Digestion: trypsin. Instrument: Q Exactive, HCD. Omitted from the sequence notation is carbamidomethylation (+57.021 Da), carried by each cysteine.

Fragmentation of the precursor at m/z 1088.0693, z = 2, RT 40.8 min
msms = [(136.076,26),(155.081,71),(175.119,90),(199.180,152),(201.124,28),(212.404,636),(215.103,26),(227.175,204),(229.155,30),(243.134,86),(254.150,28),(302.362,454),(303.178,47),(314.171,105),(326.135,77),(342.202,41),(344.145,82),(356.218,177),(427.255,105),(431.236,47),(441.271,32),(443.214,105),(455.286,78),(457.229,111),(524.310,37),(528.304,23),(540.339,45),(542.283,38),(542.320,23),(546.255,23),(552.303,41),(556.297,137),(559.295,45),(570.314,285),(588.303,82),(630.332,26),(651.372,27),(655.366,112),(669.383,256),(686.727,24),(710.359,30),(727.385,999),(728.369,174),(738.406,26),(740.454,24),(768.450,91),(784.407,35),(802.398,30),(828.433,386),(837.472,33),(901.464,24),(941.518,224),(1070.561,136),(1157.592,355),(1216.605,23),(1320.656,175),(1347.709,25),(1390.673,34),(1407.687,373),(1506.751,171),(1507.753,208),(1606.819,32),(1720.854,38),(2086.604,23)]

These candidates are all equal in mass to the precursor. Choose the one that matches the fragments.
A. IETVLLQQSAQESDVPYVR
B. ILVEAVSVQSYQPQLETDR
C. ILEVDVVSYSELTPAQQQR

ILEVDVVSYSELTPAQQQR, choice C. In terms of matched b and y ions, the counts are 2 for A, 4 for B and 21 for C.

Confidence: 0.99
Ion assignments:
mz,ion
136.076,immonium Y
175.119,y1
199.180,a2
215.103,int VD
227.175,b2
243.134,int LE
303.178,y2
314.171,int VDV
326.135,int EVD-18
342.202,int LEV
344.145,int EVD
356.218,b3
431.236,y3
443.214,int EVDV
455.286,b4
457.229,int LEVD
542.320,a5
552.303,b5-18
559.295,y4
570.314,b5
630.332,y5
651.372,b6-18
669.383,b6
710.359,y6-17
727.385,y6
740.454,a7
768.450,b7
828.433,y7
837.472,b8-18
901.464,y16-18^2
941.518,y8
1070.561,y9
1157.592,y10
1216.605,b11-18
1320.656,y11
1347.709,b12
1390.673,y12-17
1407.687,y12
1506.751,y13
1507.753,y13+i
1720.854,y15